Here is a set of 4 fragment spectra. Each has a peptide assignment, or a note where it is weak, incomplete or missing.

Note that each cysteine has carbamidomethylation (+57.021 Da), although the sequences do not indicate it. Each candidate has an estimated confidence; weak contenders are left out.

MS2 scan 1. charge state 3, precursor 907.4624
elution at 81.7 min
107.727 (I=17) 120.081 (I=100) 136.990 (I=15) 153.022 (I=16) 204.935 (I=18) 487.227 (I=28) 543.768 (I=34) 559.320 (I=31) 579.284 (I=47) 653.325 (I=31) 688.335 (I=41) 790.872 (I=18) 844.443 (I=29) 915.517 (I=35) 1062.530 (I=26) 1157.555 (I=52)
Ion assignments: 559.320 y(5), 844.443 y(8) +GLD, 1157.555 b(11), 120.081 immonium F
Proposed peptide: FPDPAANPYLAFAALLMAGLDGIQNK as its M+2 isotope, 50%; else FPDPAAN[Deamidated]PYLAFAALLMAGLDGIQNK as its M+1 isotope, 10%
The extra dalton could be deamidation or an isotope peak.

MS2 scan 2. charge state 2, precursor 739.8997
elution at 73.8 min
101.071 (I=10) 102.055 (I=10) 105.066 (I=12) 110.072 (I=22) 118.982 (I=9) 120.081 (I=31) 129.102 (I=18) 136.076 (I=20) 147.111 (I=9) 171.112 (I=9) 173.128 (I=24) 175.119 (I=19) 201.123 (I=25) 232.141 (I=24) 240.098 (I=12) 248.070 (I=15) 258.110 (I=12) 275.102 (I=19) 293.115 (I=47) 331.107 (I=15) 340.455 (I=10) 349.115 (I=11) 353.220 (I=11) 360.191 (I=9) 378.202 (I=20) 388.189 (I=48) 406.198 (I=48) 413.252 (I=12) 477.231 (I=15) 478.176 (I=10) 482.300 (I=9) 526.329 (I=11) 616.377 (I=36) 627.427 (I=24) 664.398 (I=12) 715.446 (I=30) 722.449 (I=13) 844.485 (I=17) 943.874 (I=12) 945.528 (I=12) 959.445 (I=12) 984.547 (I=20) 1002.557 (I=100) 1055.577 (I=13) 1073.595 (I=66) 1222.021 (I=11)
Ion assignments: 175.119 y(1) +R, 232.141 y(2) +G, 616.377 y(6), 715.446 y(7) +V, 844.485 y(8) +E, 945.528 y(9) +T, 1002.557 y(10) +G, 1073.595 y(11) +A, 293.115 b(2) +[Formyl]-YT, 406.198 b(3) +L, 477.231 b(4) +A, 984.547 y(10)-H2O, 1055.577 y(11)-H2O, 275.102 b(2)-H2O, 388.189 b(3)-H2O, 378.202 a(3), 171.112 LG internal, 102.055 immonium E, 136.076 immonium Y
Proposed peptide: [Formyl]-YTLAGTEVSALLGR, 85%
Elemental formula: C65H107N17O22 | Intensity explained: 60%

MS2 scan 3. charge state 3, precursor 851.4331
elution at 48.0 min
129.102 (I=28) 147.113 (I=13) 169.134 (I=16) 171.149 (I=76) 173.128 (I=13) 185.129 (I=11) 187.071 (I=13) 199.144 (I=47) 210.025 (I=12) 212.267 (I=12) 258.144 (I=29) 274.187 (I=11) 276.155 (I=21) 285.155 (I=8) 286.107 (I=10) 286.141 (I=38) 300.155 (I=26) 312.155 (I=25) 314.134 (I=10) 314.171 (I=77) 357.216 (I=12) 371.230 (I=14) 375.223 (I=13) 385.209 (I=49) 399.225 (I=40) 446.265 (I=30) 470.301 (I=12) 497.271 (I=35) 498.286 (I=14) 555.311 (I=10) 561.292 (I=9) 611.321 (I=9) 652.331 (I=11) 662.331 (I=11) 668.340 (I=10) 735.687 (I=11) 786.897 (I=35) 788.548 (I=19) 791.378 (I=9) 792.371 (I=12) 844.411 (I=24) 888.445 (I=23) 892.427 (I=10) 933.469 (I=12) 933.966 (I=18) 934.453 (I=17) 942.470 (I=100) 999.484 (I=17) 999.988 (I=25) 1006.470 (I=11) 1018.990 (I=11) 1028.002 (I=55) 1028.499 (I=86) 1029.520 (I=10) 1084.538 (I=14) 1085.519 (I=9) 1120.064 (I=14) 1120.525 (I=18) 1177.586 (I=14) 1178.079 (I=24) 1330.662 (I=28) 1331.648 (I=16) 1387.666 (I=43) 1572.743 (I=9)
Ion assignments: no assignments
Proposed peptide: not identified

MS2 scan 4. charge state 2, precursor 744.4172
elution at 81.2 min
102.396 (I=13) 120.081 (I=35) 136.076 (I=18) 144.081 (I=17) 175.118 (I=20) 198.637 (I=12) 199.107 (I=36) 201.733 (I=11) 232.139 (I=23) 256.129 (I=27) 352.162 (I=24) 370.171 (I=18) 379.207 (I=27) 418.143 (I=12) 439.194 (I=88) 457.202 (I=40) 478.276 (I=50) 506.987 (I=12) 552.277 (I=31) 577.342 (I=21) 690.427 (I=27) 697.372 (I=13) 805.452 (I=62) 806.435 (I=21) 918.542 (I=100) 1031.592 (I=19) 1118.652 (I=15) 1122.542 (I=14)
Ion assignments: 175.118 y(1) +R, 232.139 y(2) +G, 379.207 y(3) +F, 478.276 y(4) +V, 577.342 y(5) +V, 690.427 y(6) +L, 805.452 y(7) +D, 918.542 y(8) +L, 1118.652 y(10) +SL, 199.107 b(2) +[Formyl]-LG, 256.129 b(3) +G, 370.171 b(4) +N, 457.202 b(5) +S, 352.162 b(4)-H2O, 439.194 b(5)-H2O, 552.277 b(6)-H2O, 120.081 immonium F
Proposed peptide: [Formyl]-LGGNSLLDLVVFGR, 90%
Elemental formula: C67H110N18O20 | Intensity explained: 80%

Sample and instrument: The digestion used trypsin.